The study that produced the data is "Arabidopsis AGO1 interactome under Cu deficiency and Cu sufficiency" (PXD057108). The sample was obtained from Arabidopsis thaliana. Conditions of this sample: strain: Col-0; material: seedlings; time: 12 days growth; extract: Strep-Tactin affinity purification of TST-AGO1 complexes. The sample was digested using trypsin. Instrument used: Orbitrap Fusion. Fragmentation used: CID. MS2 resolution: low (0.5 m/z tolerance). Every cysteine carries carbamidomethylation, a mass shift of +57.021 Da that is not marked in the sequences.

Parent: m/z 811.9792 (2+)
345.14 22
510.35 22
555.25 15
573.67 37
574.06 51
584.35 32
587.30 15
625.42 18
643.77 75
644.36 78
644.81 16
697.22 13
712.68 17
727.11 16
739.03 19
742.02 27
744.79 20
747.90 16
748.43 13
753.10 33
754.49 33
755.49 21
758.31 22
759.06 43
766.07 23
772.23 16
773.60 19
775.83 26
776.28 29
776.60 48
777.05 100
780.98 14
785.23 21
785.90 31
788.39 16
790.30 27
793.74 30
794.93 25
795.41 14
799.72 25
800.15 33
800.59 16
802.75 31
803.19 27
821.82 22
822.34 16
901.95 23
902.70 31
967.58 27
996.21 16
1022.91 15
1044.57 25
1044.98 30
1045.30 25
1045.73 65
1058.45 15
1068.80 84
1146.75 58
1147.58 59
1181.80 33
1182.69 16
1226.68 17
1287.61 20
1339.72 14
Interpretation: AKEIITTQIDILHK (confidence 0.90)
Mods: none
Chemical formula: C73H127N19O22
Precursor mass error: +2.2 ppm
Intensity explained: 18%
Residues whose order the peaks leave open: E3-I4, T7-I9, H13-K14
Peak identities:
345.14 22 ?
510.35 22 y4
555.25 15 b5
573.67 37 ?
574.06 51 ?
584.35 32 ?
587.30 15 ?
625.42 18 y5
643.77 75 ?
644.36 78 ?
644.81 16 ?
697.22 13 ?
712.68 17 y12++
727.11 16 ?
739.03 19 ?
742.02 27 ?
744.79 20 ?
747.90 16 ?
748.43 13 ?
753.10 33 ?
754.49 33 ?
755.49 21 ?
758.31 22 ?
759.06 43 ?
766.07 23 ?
772.23 16 ?
773.60 19 ?
775.83 26 ?
776.28 29 ?
776.60 48 y13++
777.05 100 ?
780.98 14 ?
785.23 21 ?
785.90 31 ?
788.39 16 ?
790.30 27 ?
793.74 30 ?
794.93 25 ?
795.41 14 ?
799.72 25 ?
800.15 33 ?
800.59 16 ?
802.75 31 p-H2O++
803.19 27 ?
821.82 22 ?
822.34 16 ?
901.95 23 ?
902.70 31 ?
967.58 27 y8
996.21 16 ?
1022.91 15 ?
1044.57 25 ?
1044.98 30 ?
1045.30 25 ?
1045.73 65 ?
1058.45 15 ?
1068.80 84 y9
1146.75 58 ?
1147.58 59 ?
1181.80 33 y10
1182.69 16 y10 isotope
1226.68 17 b11
1287.61 20 ?
1339.72 14 b12